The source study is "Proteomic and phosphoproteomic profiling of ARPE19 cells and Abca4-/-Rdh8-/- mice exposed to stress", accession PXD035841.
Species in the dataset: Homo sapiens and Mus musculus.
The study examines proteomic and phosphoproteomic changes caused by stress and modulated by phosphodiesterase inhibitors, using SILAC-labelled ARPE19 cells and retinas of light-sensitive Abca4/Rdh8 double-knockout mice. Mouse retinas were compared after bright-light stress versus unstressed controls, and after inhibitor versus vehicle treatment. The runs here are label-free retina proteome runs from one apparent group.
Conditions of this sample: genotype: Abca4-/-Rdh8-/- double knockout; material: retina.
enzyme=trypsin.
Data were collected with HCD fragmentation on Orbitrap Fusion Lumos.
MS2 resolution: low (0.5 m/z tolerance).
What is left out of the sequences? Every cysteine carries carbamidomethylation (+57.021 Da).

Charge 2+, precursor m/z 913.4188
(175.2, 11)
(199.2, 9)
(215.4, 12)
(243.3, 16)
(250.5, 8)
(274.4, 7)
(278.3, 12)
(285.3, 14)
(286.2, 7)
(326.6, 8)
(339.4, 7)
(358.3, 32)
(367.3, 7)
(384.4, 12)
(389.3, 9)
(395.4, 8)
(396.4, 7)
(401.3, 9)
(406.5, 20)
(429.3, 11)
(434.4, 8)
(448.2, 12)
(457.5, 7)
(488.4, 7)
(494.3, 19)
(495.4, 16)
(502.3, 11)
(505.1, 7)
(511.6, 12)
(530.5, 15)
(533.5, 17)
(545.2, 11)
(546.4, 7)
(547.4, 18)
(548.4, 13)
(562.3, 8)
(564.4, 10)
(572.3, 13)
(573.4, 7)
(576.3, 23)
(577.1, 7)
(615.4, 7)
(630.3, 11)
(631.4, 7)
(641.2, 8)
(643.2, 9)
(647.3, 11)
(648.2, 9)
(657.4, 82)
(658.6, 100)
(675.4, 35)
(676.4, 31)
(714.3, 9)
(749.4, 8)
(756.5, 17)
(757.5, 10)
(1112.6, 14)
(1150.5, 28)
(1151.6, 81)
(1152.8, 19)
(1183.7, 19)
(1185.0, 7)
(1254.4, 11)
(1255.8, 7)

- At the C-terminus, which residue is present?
  Arginine (R).

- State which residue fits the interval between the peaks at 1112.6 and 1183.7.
  Between the peaks lies a gap of 71.1, matching alanine (A), for which the residue mass is 71.0.

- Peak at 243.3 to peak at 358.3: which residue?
  Here the gap is 115.0, a match for aspartate (D) with its residue mass of 115.0.

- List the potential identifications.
  LEDVDAAFTDTDCVVR (confident, 99%)

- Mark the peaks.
  358.3 b3, 1183.7 y10, 533.5 y4, 243.3 b2, 1112.6 y9, 572.3 b5, 215.4 a2, 175.2 y1, 429.3 a4, 749.4 y6, 615.4 a6, 274.4 y2, 457.5 b4

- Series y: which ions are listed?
  y1, y2, y4, y6, y9 and y10.

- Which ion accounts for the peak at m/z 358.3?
  Peak at m/z 358.3, assigned b3: the first 3 residues (LED), charge 1+.